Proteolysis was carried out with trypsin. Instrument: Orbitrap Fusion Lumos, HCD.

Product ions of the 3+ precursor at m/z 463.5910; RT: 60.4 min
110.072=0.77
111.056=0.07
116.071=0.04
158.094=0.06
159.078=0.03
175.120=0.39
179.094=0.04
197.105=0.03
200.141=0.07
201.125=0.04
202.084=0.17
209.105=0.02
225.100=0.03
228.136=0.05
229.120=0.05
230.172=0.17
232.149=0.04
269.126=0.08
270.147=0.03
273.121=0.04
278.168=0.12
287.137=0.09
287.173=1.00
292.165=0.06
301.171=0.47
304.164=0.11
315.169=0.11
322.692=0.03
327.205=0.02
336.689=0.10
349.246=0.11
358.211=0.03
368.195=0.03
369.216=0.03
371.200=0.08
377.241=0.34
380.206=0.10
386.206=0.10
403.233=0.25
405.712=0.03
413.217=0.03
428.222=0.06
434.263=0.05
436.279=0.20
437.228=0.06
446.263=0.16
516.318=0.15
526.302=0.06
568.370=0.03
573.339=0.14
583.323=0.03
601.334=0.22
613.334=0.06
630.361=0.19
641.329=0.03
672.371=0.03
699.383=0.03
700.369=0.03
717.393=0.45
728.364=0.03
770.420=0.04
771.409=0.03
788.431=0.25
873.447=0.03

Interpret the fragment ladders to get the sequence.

The neutral mass of the precursor (m/z 463.5910, 3+) is 1387.751 Da.

In the y series, reading runs from the C-terminus and begins at water plus a proton (19.018):
y1 175.120: +156.102 = R
y2 304.164: +129.044 = E
y3 403.233: +99.069 = V
y4 516.318: +113.085 = L/I
y5 630.361: +114.043 = N
y6 717.393: +87.032 = S
y7 788.431: +71.038 = A
From the final y ion to the whole peptide (MH+): 600.33 = an unresolved gap

b series, read from the N-terminus, starting from a proton (1.007):
b1 377.241: +376.234 = F with the terminal +229.16
b3 601.334: +224.093 = maybe H + S; order not shown
b4 672.371: +71.037 = A
b6 873.447: +201.076 = maybe N + S; order not shown

These steps get as far as [+229.1629]-F(224.093 Da)ASNLVER, leaving the gaps open. I and L are not distinguished.

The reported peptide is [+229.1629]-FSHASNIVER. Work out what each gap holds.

224.093 Da is SH, whose residues add up to 224.091.
Total: 1387.741 Da calculated, 1387.751 Da from the precursor.

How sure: 0.99
Ions assigned: H immonium 110.072, y1-NH3 158.094, int AS 159.078, y1 175.120, int SH-CO 197.105, int NI-CO 200.141, int VE-CO 201.125, int SN 202.084, int HA 209.105, int SH 225.100, int NI 228.136, int VE 229.120, whole tag 230.172, int ASN 273.121, y2-NH3 287.137, b3-H2O++ 292.165, b3++ 301.171, y2 304.164, int SNI 315.169, int NIV 327.205, b4++ 336.689, a1 349.246, b5-H2O++ 371.200, b1 377.241, b5++ 380.206, y3-NH3 386.206, y3 403.233, b6-H2O++ 428.222, a2 436.279, b6++ 437.228, b2-H2O 446.263, y4 516.318, a3 573.339, b3-H2O 583.323, b3 601.334, y5-NH3 613.334, y5 630.361, b4 672.371, y6-H2O 699.383, y6-NH3 700.369, y6 717.393, y7-H2O 770.420, y7-NH3 771.409, y7 788.431, b6 873.447